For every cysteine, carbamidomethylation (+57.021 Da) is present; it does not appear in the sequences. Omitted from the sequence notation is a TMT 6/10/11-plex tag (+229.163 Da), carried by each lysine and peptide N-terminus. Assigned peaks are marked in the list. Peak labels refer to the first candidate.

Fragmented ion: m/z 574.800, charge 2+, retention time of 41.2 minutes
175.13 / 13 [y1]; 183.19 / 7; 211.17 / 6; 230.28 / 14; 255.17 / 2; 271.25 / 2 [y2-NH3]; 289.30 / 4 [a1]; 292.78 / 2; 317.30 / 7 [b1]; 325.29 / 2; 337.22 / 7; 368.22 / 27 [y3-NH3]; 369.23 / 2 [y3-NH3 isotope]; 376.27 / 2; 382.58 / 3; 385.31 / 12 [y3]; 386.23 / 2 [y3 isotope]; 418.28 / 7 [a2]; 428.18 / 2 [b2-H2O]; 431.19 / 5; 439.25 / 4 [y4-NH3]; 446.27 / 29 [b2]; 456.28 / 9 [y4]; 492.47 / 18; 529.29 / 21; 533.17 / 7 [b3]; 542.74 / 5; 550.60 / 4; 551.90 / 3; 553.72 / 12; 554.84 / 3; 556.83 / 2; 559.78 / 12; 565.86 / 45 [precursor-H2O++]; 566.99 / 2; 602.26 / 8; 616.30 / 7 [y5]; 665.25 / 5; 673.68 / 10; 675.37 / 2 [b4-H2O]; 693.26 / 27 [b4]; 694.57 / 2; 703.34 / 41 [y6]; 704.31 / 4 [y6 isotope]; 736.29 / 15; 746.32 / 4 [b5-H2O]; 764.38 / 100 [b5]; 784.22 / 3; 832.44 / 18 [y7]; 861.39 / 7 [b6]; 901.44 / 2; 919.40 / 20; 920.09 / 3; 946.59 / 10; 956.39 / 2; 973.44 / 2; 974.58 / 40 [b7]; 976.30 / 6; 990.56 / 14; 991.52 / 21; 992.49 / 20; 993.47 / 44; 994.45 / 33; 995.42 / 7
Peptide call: SESCAPIR
How sure: secure
Modifications: only the fixed ones
Calculated mass: 1147.5858 Da
Bonds covered: 7 of 7
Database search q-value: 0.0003
Taxon: Paratrimastix pyriformis
Residues whose order the peaks leave open: none

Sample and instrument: Sample origin: Paratrimastix pyriformis. The sample: material: cells; tmt channels: differential centrifugation subcellular fractions (LOPIT). enzyme=trypsin. These are CID spectra acquired on Orbitrap Fusion. Expect fragment mass errors of up to 0.5 m/z.